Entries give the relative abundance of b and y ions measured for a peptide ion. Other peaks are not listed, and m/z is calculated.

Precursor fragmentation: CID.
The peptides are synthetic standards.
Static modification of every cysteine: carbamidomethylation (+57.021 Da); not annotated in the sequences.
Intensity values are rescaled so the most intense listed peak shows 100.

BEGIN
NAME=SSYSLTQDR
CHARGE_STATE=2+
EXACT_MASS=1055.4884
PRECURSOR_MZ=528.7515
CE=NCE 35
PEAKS
m/z: 969.46 | rel_int: 1 | id: y8
m/z: 882.43 | rel_int: 13 | id: y7
m/z: 882.38 | rel_int: 13 | id: b8
m/z: 767.36 | rel_int: 4 | id: b7
m/z: 719.37 | rel_int: 30 | id: y6
m/z: 639.30 | rel_int: 4 | id: b6
m/z: 632.34 | rel_int: 16 | id: y5
m/z: 538.25 | rel_int: 5 | id: b5
m/z: 519.25 | rel_int: 100 | id: y4
m/z: 485.24 | rel_int: 4 | id: y8²⁺
m/z: 441.72 | rel_int: 40 | id: y7²⁺
m/z: 425.17 | rel_int: 7 | id: b4
m/z: 418.20 | rel_int: 13 | id: y3
m/z: 360.19 | rel_int: 1 | id: y6²⁺
m/z: 338.13 | rel_int: 3 | id: b3
m/z: 316.67 | rel_int: 1 | id: y5²⁺
m/z: 290.15 | rel_int: 8 | id: y2
m/z: 260.13 | rel_int: 1 | id: y4²⁺
m/z: 175.12 | rel_int: 4 | id: y1
m/z: 175.07 | rel_int: 4 | id: b2
END

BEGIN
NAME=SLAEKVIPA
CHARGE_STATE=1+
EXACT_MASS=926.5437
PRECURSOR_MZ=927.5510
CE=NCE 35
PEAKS
m/z: 838.50 | rel_int: 3 | id: b8
m/z: 741.45 | rel_int: 100 | id: b7
m/z: 727.43 | rel_int: 1 | id: y7
m/z: 656.40 | rel_int: 1 | id: y6
m/z: 628.37 | rel_int: 18 | id: b6
m/z: 529.30 | rel_int: 4 | id: b5
m/z: 527.36 | rel_int: 1 | id: y5
m/z: 401.20 | rel_int: 2 | id: b4
m/z: 399.26 | rel_int: 1 | id: y4
m/z: 300.19 | rel_int: 1 | id: y3
m/z: 272.16 | rel_int: 1 | id: b3
END

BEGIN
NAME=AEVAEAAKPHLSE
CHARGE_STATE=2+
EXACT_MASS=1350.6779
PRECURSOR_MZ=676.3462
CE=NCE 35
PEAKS
m/z: 1204.63 | rel_int: 2 | id: b12
m/z: 1151.61 | rel_int: 8 | id: y11
m/z: 1117.60 | rel_int: 6 | id: b11
m/z: 1052.54 | rel_int: 34 | id: y10
m/z: 1004.52 | rel_int: 31 | id: b10
m/z: 981.50 | rel_int: 44 | id: y9
m/z: 867.46 | rel_int: 2 | id: b9
m/z: 852.46 | rel_int: 78 | id: y8
m/z: 781.42 | rel_int: 74 | id: y7
m/z: 770.40 | rel_int: 15 | id: b8
m/z: 710.38 | rel_int: 61 | id: y6
m/z: 642.31 | rel_int: 47 | id: b7
m/z: 640.83 | rel_int: 4 | id: y12²⁺
m/z: 602.82 | rel_int: 100 | id: b12²⁺
m/z: 582.29 | rel_int: 95 | id: y5
m/z: 576.31 | rel_int: 69 | id: y11²⁺
m/z: 571.27 | rel_int: 32 | id: b6
m/z: 559.30 | rel_int: 74 | id: b11²⁺
m/z: 526.77 | rel_int: 43 | id: y10²⁺
m/z: 502.76 | rel_int: 58 | id: b10²⁺
m/z: 500.24 | rel_int: 17 | id: b5
m/z: 491.25 | rel_int: 6 | id: y9²⁺
m/z: 485.24 | rel_int: 9 | id: y4
m/z: 434.23 | rel_int: 3 | id: b9²⁺
m/z: 426.73 | rel_int: 3 | id: y8²⁺
m/z: 391.21 | rel_int: 1 | id: y7²⁺
m/z: 371.19 | rel_int: 19 | id: b4
m/z: 355.70 | rel_int: 1 | id: y6²⁺
m/z: 348.18 | rel_int: 10 | id: y3
m/z: 300.16 | rel_int: 26 | id: b3
m/z: 235.09 | rel_int: 13 | id: y2
m/z: 201.09 | rel_int: 12 | id: b2
END

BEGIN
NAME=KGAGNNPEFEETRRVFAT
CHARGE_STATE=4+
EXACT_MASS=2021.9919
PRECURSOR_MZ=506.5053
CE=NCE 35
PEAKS
m/z: 1044.47 | rel_int: 1 | id: b10
m/z: 919.45 | rel_int: 1 | id: y16²⁺
m/z: 883.93 | rel_int: 1 | id: y15²⁺
m/z: 843.42 | rel_int: 1 | id: b15²⁺
m/z: 798.39 | rel_int: 1 | id: y13²⁺
m/z: 768.36 | rel_int: 1 | id: b8
m/z: 741.37 | rel_int: 20 | id: y12²⁺
m/z: 692.85 | rel_int: 6 | id: y11²⁺
m/z: 639.32 | rel_int: 1 | id: b7
m/z: 637.79 | rel_int: 1 | id: b12²⁺
m/z: 635.32 | rel_int: 5 | id: b17³⁺
m/z: 632.31 | rel_int: 1 | id: y17³⁺
m/z: 628.33 | rel_int: 57 | id: y10²⁺
m/z: 613.30 | rel_int: 1 | id: y16³⁺
m/z: 611.64 | rel_int: 1 | id: b16³⁺
m/z: 593.34 | rel_int: 1 | id: y5
m/z: 587.26 | rel_int: 1 | id: b11²⁺
m/z: 570.61 | rel_int: 1 | id: y14³⁺
m/z: 554.79 | rel_int: 5 | id: y9²⁺
m/z: 542.27 | rel_int: 21 | id: b6
m/z: 532.60 | rel_int: 2 | id: y13³⁺
m/z: 529.59 | rel_int: 1 | id: b14³⁺
m/z: 522.74 | rel_int: 1 | id: b10²⁺
m/z: 494.58 | rel_int: 100 | id: y12³⁺
m/z: 490.27 | rel_int: 2 | id: y8²⁺
m/z: 462.23 | rel_int: 1 | id: y11³⁺
m/z: 458.22 | rel_int: 1 | id: b9²⁺
m/z: 437.24 | rel_int: 1 | id: y4
m/z: 428.23 | rel_int: 4 | id: b5
m/z: 425.75 | rel_int: 4 | id: y7²⁺
m/z: 419.22 | rel_int: 2 | id: y10³⁺
m/z: 384.69 | rel_int: 11 | id: b8²⁺
m/z: 338.17 | rel_int: 1 | id: y3
m/z: 320.16 | rel_int: 3 | id: b7²⁺
m/z: 314.18 | rel_int: 1 | id: b4
m/z: 284.17 | rel_int: 1 | id: y7³⁺
m/z: 257.16 | rel_int: 1 | id: b3
m/z: 250.49 | rel_int: 1 | id: y6³⁺
m/z: 214.62 | rel_int: 1 | id: b5²⁺
m/z: 191.10 | rel_int: 1 | id: y2
m/z: 186.12 | rel_int: 1 | id: b2
m/z: 157.59 | rel_int: 1 | id: b4²⁺
END

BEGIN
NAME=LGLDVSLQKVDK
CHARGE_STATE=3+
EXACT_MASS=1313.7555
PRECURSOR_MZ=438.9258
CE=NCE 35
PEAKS
m/z: 1031.57 | rel_int: 1 | id: y9
m/z: 954.56 | rel_int: 1 | id: b9
m/z: 916.55 | rel_int: 1 | id: y8
m/z: 826.47 | rel_int: 1 | id: b8
m/z: 817.48 | rel_int: 1 | id: y7
m/z: 730.45 | rel_int: 1 | id: y6
m/z: 698.41 | rel_int: 1 | id: b7
m/z: 617.36 | rel_int: 1 | id: y5
m/z: 601.34 | rel_int: 100 | id: y11²⁺
m/z: 585.32 | rel_int: 3 | id: b6
m/z: 572.83 | rel_int: 61 | id: y10²⁺
m/z: 527.32 | rel_int: 1 | id: b10²⁺
m/z: 516.29 | rel_int: 25 | id: y9²⁺
m/z: 498.29 | rel_int: 1 | id: b5
m/z: 489.30 | rel_int: 1 | id: y4
m/z: 477.78 | rel_int: 1 | id: b9²⁺
m/z: 458.78 | rel_int: 13 | id: y8²⁺
m/z: 409.24 | rel_int: 5 | id: y7²⁺
m/z: 399.22 | rel_int: 3 | id: b4
m/z: 365.73 | rel_int: 1 | id: y6²⁺
m/z: 361.21 | rel_int: 1 | id: y3
m/z: 309.18 | rel_int: 1 | id: y5²⁺
m/z: 284.20 | rel_int: 2 | id: b3
m/z: 262.14 | rel_int: 1 | id: y2
m/z: 245.16 | rel_int: 1 | id: y4²⁺
m/z: 171.11 | rel_int: 4 | id: b2
m/z: 147.11 | rel_int: 1 | id: y1
END

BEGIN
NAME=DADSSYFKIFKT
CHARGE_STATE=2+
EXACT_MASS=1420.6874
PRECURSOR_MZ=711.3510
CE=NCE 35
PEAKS
m/z: 1306.67 | rel_int: 1 | id: y11
m/z: 1302.64 | rel_int: 3 | id: b11
m/z: 1235.63 | rel_int: 7 | id: y10
m/z: 1174.54 | rel_int: 100 | id: b10
m/z: 1120.60 | rel_int: 12 | id: y9
m/z: 1033.57 | rel_int: 16 | id: y8
m/z: 1027.47 | rel_int: 60 | id: b9
m/z: 946.54 | rel_int: 24 | id: y7
m/z: 914.39 | rel_int: 20 | id: b8
m/z: 786.29 | rel_int: 23 | id: b7
m/z: 783.48 | rel_int: 25 | id: y6
m/z: 653.84 | rel_int: 45 | id: y11²⁺
m/z: 651.82 | rel_int: 9 | id: b11²⁺
m/z: 639.23 | rel_int: 10 | id: b6
m/z: 636.41 | rel_int: 23 | id: y5
m/z: 618.32 | rel_int: 40 | id: y10²⁺
m/z: 587.77 | rel_int: 2 | id: b10²⁺
m/z: 560.81 | rel_int: 53 | id: y9²⁺
m/z: 517.29 | rel_int: 18 | id: y8²⁺
m/z: 514.24 | rel_int: 1 | id: b9²⁺
m/z: 508.31 | rel_int: 12 | id: y4
m/z: 476.16 | rel_int: 6 | id: b5
m/z: 473.77 | rel_int: 1 | id: y7²⁺
m/z: 457.70 | rel_int: 1 | id: b8²⁺
m/z: 395.23 | rel_int: 18 | id: y3
m/z: 392.24 | rel_int: 1 | id: y6²⁺
m/z: 389.13 | rel_int: 12 | id: b4
m/z: 302.10 | rel_int: 10 | id: b3
m/z: 248.16 | rel_int: 12 | id: y2
END

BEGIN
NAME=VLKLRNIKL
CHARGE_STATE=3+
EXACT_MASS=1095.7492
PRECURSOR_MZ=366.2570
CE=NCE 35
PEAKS
m/z: 884.60 | rel_int: 1 | id: y7
m/z: 837.57 | rel_int: 1 | id: b7
m/z: 756.51 | rel_int: 1 | id: y6
m/z: 724.48 | rel_int: 1 | id: b6
m/z: 643.42 | rel_int: 1 | id: y5
m/z: 610.44 | rel_int: 1 | id: b5
m/z: 499.35 | rel_int: 53 | id: y8²⁺
m/z: 487.32 | rel_int: 1 | id: y4
m/z: 483.33 | rel_int: 14 | id: b8²⁺
m/z: 454.34 | rel_int: 4 | id: b4
m/z: 442.81 | rel_int: 100 | id: y7²⁺
m/z: 419.29 | rel_int: 1 | id: b7²⁺
m/z: 378.76 | rel_int: 6 | id: y6²⁺
m/z: 373.28 | rel_int: 1 | id: y3
m/z: 341.25 | rel_int: 1 | id: b3
m/z: 322.22 | rel_int: 3 | id: y5²⁺
m/z: 305.72 | rel_int: 1 | id: b5²⁺
m/z: 260.20 | rel_int: 1 | id: y2
m/z: 244.17 | rel_int: 1 | id: y4²⁺
m/z: 213.16 | rel_int: 6 | id: b2
m/z: 187.14 | rel_int: 1 | id: y3²⁺
m/z: 171.13 | rel_int: 1 | id: b3²⁺
m/z: 132.10 | rel_int: 3 | id: y1
END

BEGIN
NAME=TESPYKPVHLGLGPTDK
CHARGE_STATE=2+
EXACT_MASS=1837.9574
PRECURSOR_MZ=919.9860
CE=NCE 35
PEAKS
m/z: 1737.92 | rel_int: 1 | id: y16
m/z: 1692.86 | rel_int: 2 | id: b16
m/z: 1608.87 | rel_int: 1 | id: y15
m/z: 1577.83 | rel_int: 1 | id: b15
m/z: 1521.84 | rel_int: 2 | id: y14
m/z: 1476.78 | rel_int: 1 | id: b14
m/z: 1424.79 | rel_int: 2 | id: y13
m/z: 1379.73 | rel_int: 9 | id: b13
m/z: 1322.71 | rel_int: 17 | id: b12
m/z: 1261.73 | rel_int: 12 | id: y12
m/z: 1209.63 | rel_int: 4 | id: b11
m/z: 1152.60 | rel_int: 16 | id: b10
m/z: 1133.63 | rel_int: 100 | id: y11
m/z: 1039.52 | rel_int: 10 | id: b9
m/z: 1036.58 | rel_int: 4 | id: y10
m/z: 937.51 | rel_int: 12 | id: y9
m/z: 902.46 | rel_int: 22 | id: b8
m/z: 869.46 | rel_int: 2 | id: y16²⁺
m/z: 846.93 | rel_int: 67 | id: b16²⁺
m/z: 804.94 | rel_int: 87 | id: y15²⁺
m/z: 803.39 | rel_int: 2 | id: b7
m/z: 800.45 | rel_int: 14 | id: y8
m/z: 789.42 | rel_int: 4 | id: b15²⁺
m/z: 761.42 | rel_int: 33 | id: y14²⁺
m/z: 712.90 | rel_int: 6 | id: y13²⁺
m/z: 706.34 | rel_int: 4 | id: b6
m/z: 690.37 | rel_int: 2 | id: b13²⁺
m/z: 687.37 | rel_int: 21 | id: y7
m/z: 661.86 | rel_int: 1 | id: b12²⁺
m/z: 631.37 | rel_int: 11 | id: y12²⁺
m/z: 630.35 | rel_int: 5 | id: y6
m/z: 605.32 | rel_int: 1 | id: b11²⁺
m/z: 578.25 | rel_int: 4 | id: b5
m/z: 576.81 | rel_int: 1 | id: b10²⁺
m/z: 567.32 | rel_int: 1 | id: y11²⁺
m/z: 520.26 | rel_int: 1 | id: b9²⁺
m/z: 517.26 | rel_int: 12 | id: y5
m/z: 469.26 | rel_int: 1 | id: y9²⁺
m/z: 460.24 | rel_int: 4 | id: y4
m/z: 451.73 | rel_int: 1 | id: b8²⁺
m/z: 415.18 | rel_int: 1 | id: b4
m/z: 363.19 | rel_int: 1 | id: y3
m/z: 318.13 | rel_int: 2 | id: b3
m/z: 262.14 | rel_int: 1 | id: y2
END